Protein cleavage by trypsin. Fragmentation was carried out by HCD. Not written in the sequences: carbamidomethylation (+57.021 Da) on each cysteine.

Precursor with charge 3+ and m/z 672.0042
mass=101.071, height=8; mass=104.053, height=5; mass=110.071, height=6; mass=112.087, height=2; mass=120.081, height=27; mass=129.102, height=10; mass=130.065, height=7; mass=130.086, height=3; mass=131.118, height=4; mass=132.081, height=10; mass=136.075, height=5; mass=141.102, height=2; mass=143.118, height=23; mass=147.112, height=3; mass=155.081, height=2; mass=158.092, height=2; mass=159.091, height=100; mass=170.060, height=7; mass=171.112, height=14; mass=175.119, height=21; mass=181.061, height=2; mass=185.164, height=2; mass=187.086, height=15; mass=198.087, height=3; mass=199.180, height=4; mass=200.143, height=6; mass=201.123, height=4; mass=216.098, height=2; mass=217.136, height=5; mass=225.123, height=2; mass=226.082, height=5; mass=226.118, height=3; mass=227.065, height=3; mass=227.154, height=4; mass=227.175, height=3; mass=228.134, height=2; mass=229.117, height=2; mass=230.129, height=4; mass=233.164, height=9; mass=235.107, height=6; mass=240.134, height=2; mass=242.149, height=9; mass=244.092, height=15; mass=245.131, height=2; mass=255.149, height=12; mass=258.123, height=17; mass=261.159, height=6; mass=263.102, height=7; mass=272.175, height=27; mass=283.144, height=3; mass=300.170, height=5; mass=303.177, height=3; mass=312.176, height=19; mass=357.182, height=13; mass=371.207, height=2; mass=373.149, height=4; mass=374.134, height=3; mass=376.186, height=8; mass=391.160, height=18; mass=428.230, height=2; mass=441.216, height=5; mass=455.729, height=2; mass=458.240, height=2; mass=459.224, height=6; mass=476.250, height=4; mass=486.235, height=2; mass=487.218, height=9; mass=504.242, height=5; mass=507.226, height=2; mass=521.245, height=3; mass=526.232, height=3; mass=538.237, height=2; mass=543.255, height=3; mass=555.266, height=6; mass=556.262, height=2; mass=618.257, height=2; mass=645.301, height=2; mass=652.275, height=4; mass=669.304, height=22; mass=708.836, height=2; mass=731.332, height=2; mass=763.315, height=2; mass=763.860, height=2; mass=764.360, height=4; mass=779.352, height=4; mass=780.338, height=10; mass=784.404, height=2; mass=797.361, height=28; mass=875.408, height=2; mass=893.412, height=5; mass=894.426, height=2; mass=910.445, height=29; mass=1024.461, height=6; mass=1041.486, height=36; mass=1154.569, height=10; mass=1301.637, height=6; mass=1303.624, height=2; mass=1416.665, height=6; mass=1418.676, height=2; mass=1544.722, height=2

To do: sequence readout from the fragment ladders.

The precursor at m/z 672.0042, charge 3+, has a neutral mass of 2012.991 Da.

y series from the C-terminal end, starting value H2O + H+ (19.018):
y1 175.119: +156.101 = R
y2 312.176: +137.057 = H
y3 441.216: +129.040 = E
y4 555.266: +114.050 = N
y5 669.304: +114.038 = N
y6 797.361: +128.057 = Q
y7 910.445: +113.084 = L/I
y8 1041.486: +131.041 = M
y9 1154.569: +113.083 = L/I
y10 1301.637: +147.068 = F
y11 1416.665: +115.028 = D
y12 1544.722: +128.057 = Q
Beyond the last y ion, up to the whole peptide (MH+): 469.28 = residues left unassigned

So far the sequence reads [gap 469.28]QDFLMLQNNEHR, with masses in place of the unread parts. Leu and Ile weigh the same, so both are written L.

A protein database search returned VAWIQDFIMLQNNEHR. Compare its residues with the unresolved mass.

Gap 469.28 -> VAWI (469.269)
Calculated mass 2012.989 Da; observed 2012.991 Da.

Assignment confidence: 0.99
Fragment ions:
m/z 101.071: Q immonium
m/z 104.053: M immonium
m/z 110.071: H immonium
m/z 112.087: R-17 immonium
m/z 120.081: F immonium
m/z 143.118: a2
m/z 158.092: y1-17
m/z 159.091: W immonium
m/z 171.112: b2
m/z 175.119: y1
m/z 216.098: int. QD-28
m/z 217.136: int. IM-28
m/z 230.129: int. AW-28
m/z 233.164: int. FI-28
m/z 235.107: int. DF-28
m/z 242.149: int. IQ
m/z 244.092: int. QD
m/z 245.131: int. IM
m/z 258.123: int. AW
m/z 261.159: int. FI
m/z 263.102: int. DF
m/z 272.175: int. WI-28
m/z 300.170: int. WI
m/z 312.176: y2
m/z 371.207: int. AWI
m/z 376.186: int. DFI
m/z 391.160: int. QDF
m/z 428.230: int. WIQ
m/z 441.216: y3
m/z 455.729: y7^2
m/z 504.242: int. IQDF
m/z 507.226: int. DFIM
m/z 521.245: y8^2
m/z 538.237: y4-17
m/z 543.255: int. WIQD
m/z 555.266: y4
m/z 652.275: y5-17
m/z 669.304: y5
m/z 708.836: y11^2
m/z 763.860: y12-18^2
m/z 764.360: y12-18^2+i
m/z 779.352: y6-18
m/z 780.338: y6-17
m/z 797.361: y6
m/z 893.412: y7-17
m/z 910.445: y7
m/z 1024.461: y8-17
m/z 1041.486: y8
m/z 1154.569: y9
m/z 1301.637: y10
m/z 1416.665: y11
m/z 1544.722: y12